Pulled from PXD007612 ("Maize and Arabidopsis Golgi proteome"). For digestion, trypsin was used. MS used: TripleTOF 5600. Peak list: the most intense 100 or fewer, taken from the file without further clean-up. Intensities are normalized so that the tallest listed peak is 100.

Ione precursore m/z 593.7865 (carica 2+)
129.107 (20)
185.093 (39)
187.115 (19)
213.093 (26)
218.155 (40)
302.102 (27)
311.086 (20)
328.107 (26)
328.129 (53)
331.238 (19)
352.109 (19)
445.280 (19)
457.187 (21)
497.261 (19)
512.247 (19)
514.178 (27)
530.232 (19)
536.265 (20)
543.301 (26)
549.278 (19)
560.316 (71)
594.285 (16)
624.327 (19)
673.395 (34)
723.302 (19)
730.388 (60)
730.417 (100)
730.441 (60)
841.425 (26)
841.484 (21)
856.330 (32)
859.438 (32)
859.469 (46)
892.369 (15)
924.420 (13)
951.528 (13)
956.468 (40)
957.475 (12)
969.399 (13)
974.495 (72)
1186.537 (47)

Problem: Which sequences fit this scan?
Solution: DPDEGIDNIAK
Reliability: very high, 99%
Runners-up: nothing close

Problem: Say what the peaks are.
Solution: 730.417 = y7; 974.495 = y9; 560.316 = y5; 956.468 = y9-H2O; 218.155 = y2; 185.093 = a2; 673.395 = y6; 856.330 = b8; 859.438 = y8; 302.102 = internal DEG; 514.178 = b5; 543.301 = y5-NH3; 213.093 = b2; 328.107 = b3; 841.425 = y8-H2O; 536.265 = y10++; 445.280 = y4; 331.238 = y3; 512.247 = internal PDEGI; 969.399 = b9; 957.475 = y9-H2O iso1